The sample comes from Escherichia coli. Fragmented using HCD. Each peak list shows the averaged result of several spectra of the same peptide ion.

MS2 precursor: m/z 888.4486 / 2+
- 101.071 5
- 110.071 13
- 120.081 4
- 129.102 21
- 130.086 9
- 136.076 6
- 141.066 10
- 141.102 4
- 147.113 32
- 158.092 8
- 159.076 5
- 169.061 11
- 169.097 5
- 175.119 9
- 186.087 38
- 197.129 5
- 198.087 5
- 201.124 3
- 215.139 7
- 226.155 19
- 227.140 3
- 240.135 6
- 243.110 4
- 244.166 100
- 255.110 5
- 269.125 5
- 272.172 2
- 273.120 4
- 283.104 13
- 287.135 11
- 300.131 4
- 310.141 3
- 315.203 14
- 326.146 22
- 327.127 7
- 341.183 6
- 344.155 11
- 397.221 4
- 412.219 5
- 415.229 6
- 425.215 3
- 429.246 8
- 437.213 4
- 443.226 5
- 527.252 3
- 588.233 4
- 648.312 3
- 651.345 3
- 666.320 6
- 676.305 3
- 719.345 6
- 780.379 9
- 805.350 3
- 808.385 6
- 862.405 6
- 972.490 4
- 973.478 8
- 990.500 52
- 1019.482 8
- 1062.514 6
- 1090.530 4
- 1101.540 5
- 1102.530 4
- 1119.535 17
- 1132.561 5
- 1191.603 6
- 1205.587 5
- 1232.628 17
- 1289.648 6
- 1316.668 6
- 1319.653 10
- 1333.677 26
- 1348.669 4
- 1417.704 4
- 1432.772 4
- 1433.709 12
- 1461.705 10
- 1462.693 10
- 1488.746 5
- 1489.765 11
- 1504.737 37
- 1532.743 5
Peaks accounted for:
147.113,y1 +K
244.166,y2 +P
315.203,y3 +A
429.246,y4 +N
1119.535,y10
1232.628,y11 +L
1333.677,y12 +T
1489.765,y14 +GV
186.087,b2 +AN
287.135,b3 +T
344.155,b4 +G
443.226,b5 +V
808.385,b8 +TLE[+21.9819]
1132.561,b11 +PIN
1461.705,b14 +SQN
1532.743,b15 +A
129.102,y1-18
130.086,y1-17
226.155,y2-18
227.140,y2-17
412.219,y4-17
1101.540,y10-18
169.061,b2-17
269.125,b3-18
326.146,b4-18
327.127,b4-17
425.215,b5-18
527.252,b6-17
158.092,a2
415.229,a5
780.379,a8
1433.709,a14
1504.737,a15
141.066,int. TG-18
141.102,int. AP-28
159.076,int. TG
169.097,int. AP
197.129,int. TL-18
201.124,int. VT
215.139,int. TL
243.110,int. QN
255.110,int. NTG-18
273.120,int. NTG
101.071,imm. Q
1102.530,y10-18 isotope
1462.693,b14 isotope
Hits:
#1 ANTGVTLEPINSQNAPK with a sodium ion in place of a proton (+21.982 Da); the site is not settled	almost certain
Source protein: Glutamate/gamma-aminobutyrate antiporter (gadC, P63235)
Protein positions: 473-489